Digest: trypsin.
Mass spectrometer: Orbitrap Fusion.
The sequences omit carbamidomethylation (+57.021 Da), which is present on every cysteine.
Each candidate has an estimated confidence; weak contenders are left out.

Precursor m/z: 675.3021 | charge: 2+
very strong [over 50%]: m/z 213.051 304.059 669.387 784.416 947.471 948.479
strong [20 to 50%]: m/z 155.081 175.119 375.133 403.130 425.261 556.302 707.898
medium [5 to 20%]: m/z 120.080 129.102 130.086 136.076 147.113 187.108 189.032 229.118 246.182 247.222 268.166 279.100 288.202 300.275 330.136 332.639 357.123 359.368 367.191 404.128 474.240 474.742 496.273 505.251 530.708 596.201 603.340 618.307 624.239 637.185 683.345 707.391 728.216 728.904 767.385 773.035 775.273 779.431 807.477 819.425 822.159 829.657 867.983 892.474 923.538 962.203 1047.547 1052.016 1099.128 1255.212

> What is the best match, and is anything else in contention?
[+27.9949]-CDVYDIMHLR
Probability: 0.90

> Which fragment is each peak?
* 136.076 = Y immonium
* 175.119 = y(1)
* 189.032 = b(1)
* 229.118 = DI internal
* 279.100 = YD internal
* 288.202 = y(2)
* 304.059 = b(2)
* 375.133 = a(3)
* 403.130 = b(3)
* 425.261 = y(3)
* 474.240 = y(7)^2+
* 556.302 = y(4)
* 669.387 = y(5)
* 767.385 = y(6)-NH3
* 784.416 = y(6)
* 947.471 = y(7)
* 948.479 = y(7) 13C